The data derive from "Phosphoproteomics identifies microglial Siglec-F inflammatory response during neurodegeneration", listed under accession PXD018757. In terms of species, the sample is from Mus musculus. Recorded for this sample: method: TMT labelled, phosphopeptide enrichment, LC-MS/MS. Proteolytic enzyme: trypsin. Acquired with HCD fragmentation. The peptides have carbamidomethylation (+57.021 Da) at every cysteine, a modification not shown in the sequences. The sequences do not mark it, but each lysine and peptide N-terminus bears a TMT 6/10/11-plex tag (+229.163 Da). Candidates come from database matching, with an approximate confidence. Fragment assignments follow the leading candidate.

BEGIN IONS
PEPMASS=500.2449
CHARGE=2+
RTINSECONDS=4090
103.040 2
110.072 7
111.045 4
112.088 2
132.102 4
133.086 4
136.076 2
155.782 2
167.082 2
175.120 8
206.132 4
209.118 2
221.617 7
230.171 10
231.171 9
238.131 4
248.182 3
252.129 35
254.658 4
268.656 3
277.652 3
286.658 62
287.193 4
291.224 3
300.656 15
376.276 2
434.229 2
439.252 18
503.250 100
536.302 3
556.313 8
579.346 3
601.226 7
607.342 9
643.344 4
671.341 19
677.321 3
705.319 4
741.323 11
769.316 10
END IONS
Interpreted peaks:
b3-H3PO4: 503.250
b5-H3PO4: 671.341
a5: 741.323
b5: 769.316
intact tag: 230.171
y2: 231.171
b3: 601.226
b1: 287.193
y1: 132.102
b5-CH4SO: 705.319
b2: 434.229
Proposed sequence: GM[+15.9949]S[+79.9663]PAVL
Confidence: secure
Elemental formula: C37[13C]4H72N8[15N]O15PS | Calculated mass: 998.4711 Da | Bonds covered: 5 of 6 | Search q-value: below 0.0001 | Protein match: Elongator complex protein 6 (Elp6, Q8BK75) | Organism: Mus musculus | Precursor neutral mass: 998.475 Da | Order not shown by the fragments: P4-A5